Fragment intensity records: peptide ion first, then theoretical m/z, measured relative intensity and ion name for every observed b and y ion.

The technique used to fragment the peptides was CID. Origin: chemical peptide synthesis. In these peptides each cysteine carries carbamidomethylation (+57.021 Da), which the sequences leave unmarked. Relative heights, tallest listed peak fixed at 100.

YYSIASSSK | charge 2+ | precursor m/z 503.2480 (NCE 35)
321.177 2 "y3"
327.134 37 "b2"
408.209 7 "y4"
414.166 6 "b3"
479.246 14 "y5"
592.330 9 "y6"
598.287 1 "b5"
679.362 100 "y7"
842.425 3 "y8"

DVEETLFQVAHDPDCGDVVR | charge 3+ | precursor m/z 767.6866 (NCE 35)
274.187 1 "y2"
344.145 5 "b3"
373.256 3 "y3"
459.211 8 "y8 2+"
473.188 5 "b4"
488.283 2 "y4"
516.724 4 "y9 2+"
545.304 8 "y5"
574.235 6 "b5"
585.254 54 "y10 2+"
620.772 18 "y11 2+"
635.309 2 "b11 2+"
670.307 29 "y12 2+"
687.320 17 "b6"
692.823 3 "b12 2+"
705.335 17 "y6"
734.336 28 "y13 2+"
741.349 5 "b13 2+"
798.862 4 "b14 2+"
807.870 96 "y14 2+"
820.362 4 "y7"
834.388 6 "b7"
864.412 31 "y15 2+"
878.878 3 "b15 2+"
907.388 2 "b16 2+"
914.936 52 "y16 2+"
917.415 10 "y8"
962.447 6 "b8"
964.902 5 "b17 2+"
979.457 41 "y17 2+"
1014.436 7 "b18 2+"
1032.442 4 "y9"
1043.979 100 "y18 2+"
1061.515 8 "b9"
1063.970 4 "b19 2+"
1132.552 16 "b10"
1384.638 2 "b12"

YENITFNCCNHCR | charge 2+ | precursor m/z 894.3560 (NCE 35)
293.113 11 "b2"
335.150 17 "y2"
407.156 26 "b3"
472.209 13 "y3"
510.681 4 "y7 2+"
520.240 12 "b4"
584.216 7 "y8 2+"
586.251 15 "y4"
621.288 9 "b5"
634.740 26 "y9 2+"
691.282 18 "y10 2+"
727.285 1 "b11 2+"
746.282 23 "y5"
748.303 94 "y11 2+"
768.356 4 "b6"
807.300 3 "b12 2+"
812.824 8 "y12 2+"
882.399 5 "b7"
906.313 30 "y6"
1020.356 76 "y7"
1042.430 2 "b8"
1167.424 74 "y8"
1268.472 100 "y9"
1316.503 4 "b10"
1381.556 7 "y10"
1453.562 12 "b11"
1495.599 4 "y11"
1613.593 4 "b12"

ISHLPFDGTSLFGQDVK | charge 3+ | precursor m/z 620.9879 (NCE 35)
246.181 6 "y2"
338.182 1 "b3"
347.182 4 "y6 2+"
348.197 2 "b6 2+"
361.208 5 "y3"
403.724 7 "y7 2+"
405.711 2 "b7 2+"
447.240 6 "y8 2+"
451.266 3 "b4"
484.745 9 "b9 2+"
489.267 6 "y4"
497.764 3 "y9 2+"
526.275 3 "y10 2+"
528.261 20 "b10 2+"
546.288 68 "y5"
548.319 6 "b5"
583.788 2 "y11 2+"
584.803 39 "b11 2+"
658.338 24 "b12 2+"
686.848 5 "b13 2+"
693.357 100 "y6"
695.388 7 "b6"
705.849 5 "y13 2+"
750.878 5 "b14 2+"
806.441 16 "y7"
808.391 11 "b15 2+"
810.414 4 "b7"
830.920 1 "y15 2+"
857.925 28 "b16 2+"
867.436 3 "b8"
893.473 11 "y8"
968.484 6 "b9"
1055.516 7 "b10"
1168.600 3 "b11"

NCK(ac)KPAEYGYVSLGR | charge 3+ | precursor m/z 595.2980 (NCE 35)
175.119 1 "y1"
223.097 1 "b3 2+"
232.140 7 "y2"
266.166 2 "y5 2+"
275.081 13 "b2"
335.671 1 "b5 2+"
345.224 18 "y3"
347.698 6 "y6 2+"
371.189 5 "b6 2+"
376.208 4 "y7 2+"
432.257 100 "y4"
435.711 16 "b7 2+"
445.186 21 "b3"
457.740 25 "y8 2+"
517.242 52 "b8 2+"
522.261 6 "y9 2+"
531.325 94 "y5"
545.753 47 "b9 2+"
557.780 16 "y10 2+"
573.281 26 "b4"
606.306 11 "y11 2+"
627.285 49 "b10 2+"
670.334 32 "b5"
676.819 35 "b11 2+"
694.388 43 "y6"
720.335 15 "b12 2+"
741.371 8 "b6"
751.410 71 "y7"
755.407 91 "y13 2+"
776.877 9 "b13 2+"
805.388 6 "b14 2+"
835.422 13 "y14 2+"
870.414 19 "b7"
914.473 28 "y8"
1033.477 6 "b8"
1043.516 8 "y9"
1090.499 7 "b9"
1211.605 2 "y11"
1253.562 2 "b10"

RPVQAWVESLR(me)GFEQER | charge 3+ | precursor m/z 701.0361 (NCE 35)
241.148 1 "b4 2+"
254.161 2 "b2"
304.162 1 "y2"
353.230 4 "b3"
369.706 3 "b6 2+"
419.240 2 "b7 2+"
432.220 17 "y3"
468.238 2 "y7 2+"
481.288 3 "b4"
483.761 3 "b8 2+"
524.780 3 "y8 2+"
527.277 2 "b9 2+"
552.325 8 "b5"
561.263 3 "y4"
568.296 40 "y9 2+"
583.819 2 "b10 2+"
632.818 3 "y10 2+"
668.878 7 "b11 2+"
682.352 16 "y11 2+"
708.331 5 "y5"
738.405 10 "b6"
765.353 33 "y6"
770.923 7 "b13 2+"
775.392 5 "y12 2+"
810.910 4 "y13 2+"
835.444 45 "b14 2+"
837.473 8 "b7"
874.939 4 "y14 2+"
899.473 18 "b15 2+"
924.474 9 "y15 2+"
935.469 1 "y7"
963.995 65 "b16 2+"
966.516 24 "b8"
973.000 100 "y16 2+"
1053.548 5 "b9"
1166.632 6 "b10"

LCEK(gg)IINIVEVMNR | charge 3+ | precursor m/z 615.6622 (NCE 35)
274.122 5 "b2"
289.162 12 "y2"
324.660 1 "y5 2+"
374.195 9 "y6 2+"
379.697 2 "b5 2+"
403.165 6 "b3"
420.202 31 "y3"
430.737 3 "y7 2+"
436.239 10 "b6 2+"
487.758 8 "y8 2+"
493.260 22 "b7 2+"
519.271 41 "y4"
544.300 7 "y9 2+"
549.802 66 "b8 2+"
599.337 44 "b9 2+"
600.842 13 "y10 2+"
645.302 5 "b4"
648.313 100 "y5"
663.858 23 "b10 2+"
713.392 12 "b11 2+"
721.911 7 "y11 2+"
747.382 80 "y6"
758.387 17 "b5"
778.912 7 "b12 2+"
786.432 17 "y12 2+"
835.934 4 "b13 2+"
860.466 10 "y7"
866.448 4 "y13 2+"
871.471 16 "b6"
974.509 10 "y8"
985.514 15 "b7"
1098.598 6 "b8"
1197.666 1 "b9"